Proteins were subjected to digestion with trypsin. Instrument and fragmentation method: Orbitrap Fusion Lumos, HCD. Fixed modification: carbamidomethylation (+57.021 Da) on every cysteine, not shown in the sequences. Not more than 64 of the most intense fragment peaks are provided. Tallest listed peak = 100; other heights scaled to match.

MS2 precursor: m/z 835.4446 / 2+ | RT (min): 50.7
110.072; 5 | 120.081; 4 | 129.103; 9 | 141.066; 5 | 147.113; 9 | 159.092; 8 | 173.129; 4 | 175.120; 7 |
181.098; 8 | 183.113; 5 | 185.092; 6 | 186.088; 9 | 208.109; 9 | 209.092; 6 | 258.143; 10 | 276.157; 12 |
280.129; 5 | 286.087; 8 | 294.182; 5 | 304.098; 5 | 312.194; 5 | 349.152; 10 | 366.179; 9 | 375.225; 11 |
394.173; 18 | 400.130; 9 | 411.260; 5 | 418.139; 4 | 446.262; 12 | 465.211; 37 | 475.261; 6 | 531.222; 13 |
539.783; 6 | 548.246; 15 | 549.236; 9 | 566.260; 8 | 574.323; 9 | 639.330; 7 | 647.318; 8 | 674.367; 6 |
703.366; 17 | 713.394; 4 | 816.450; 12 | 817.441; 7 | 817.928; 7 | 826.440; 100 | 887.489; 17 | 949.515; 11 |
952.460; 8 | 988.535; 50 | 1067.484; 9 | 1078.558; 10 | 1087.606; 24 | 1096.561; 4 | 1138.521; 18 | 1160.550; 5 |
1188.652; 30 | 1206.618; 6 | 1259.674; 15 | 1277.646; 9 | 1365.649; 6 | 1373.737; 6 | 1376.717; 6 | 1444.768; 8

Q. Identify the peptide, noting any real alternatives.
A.
* QPANATVATIEQAVEK (98%)

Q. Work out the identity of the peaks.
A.
| m/z | ion |
|---|---|
| 129.103 | y1-H2O |
| 147.113 | y1 |
| 186.088 | int(AN) |
| 208.109 | b2-H2O |
| 209.092 | b2-NH3 |
| 258.143 | y2-H2O |
| 276.157 | y2 |
| 280.129 | b3-NH3 |
| 375.225 | y3 |
| 394.173 | b4-NH3 |
| 446.262 | y4 |
| 465.211 | b5-NH3 |
| 566.260 | b6-NH3 |
| 574.323 | y5 |
| 703.366 | y6 |
| 816.450 | y7 |
| 826.440 | p-H2O++ |
| 949.515 | b10-H2O |
| 988.535 | y9 |
| 1078.558 | b11-H2O |
| 1087.606 | y10 |
| 1096.561 | b11 |
| 1188.652 | y11 |
| 1206.618 | b12-H2O |
| 1277.646 | b13-H2O |
| 1373.737 | y13 |
| 1376.717 | b14-H2O |
| 1444.768 | y14 |

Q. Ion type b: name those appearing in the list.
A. b11.